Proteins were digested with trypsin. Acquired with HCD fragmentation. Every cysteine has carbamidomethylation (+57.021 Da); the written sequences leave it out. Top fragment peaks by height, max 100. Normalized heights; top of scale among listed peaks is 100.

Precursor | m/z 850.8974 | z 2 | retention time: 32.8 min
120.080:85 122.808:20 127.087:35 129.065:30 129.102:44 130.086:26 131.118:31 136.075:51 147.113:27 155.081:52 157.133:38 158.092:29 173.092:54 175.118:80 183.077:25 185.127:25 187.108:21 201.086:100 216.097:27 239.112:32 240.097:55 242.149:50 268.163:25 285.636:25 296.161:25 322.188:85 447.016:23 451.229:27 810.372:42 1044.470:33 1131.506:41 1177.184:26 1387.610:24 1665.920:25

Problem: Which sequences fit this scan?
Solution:
* EALQQSSFGQSSEFR: very strong, 99%

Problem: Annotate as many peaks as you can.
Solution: b2 at 201.086, y2 at 322.188, Imm-F at 120.080, y1 at 175.118, a2 at 173.092, int(LQ) at 242.149, y7 at 810.372, y10 at 1131.506, int(AL-CO) at 157.133, y9 at 1044.470, y1-NH3 at 158.092, y3 at 451.229, int(QS) at 216.097, b3-H2O at 296.161, b2-H2O at 183.077, int(AL) at 185.127, y12 at 1387.610

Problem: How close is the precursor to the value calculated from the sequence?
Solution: That is an error of 0.0 ppm, since the calculated m/z is 850.8974.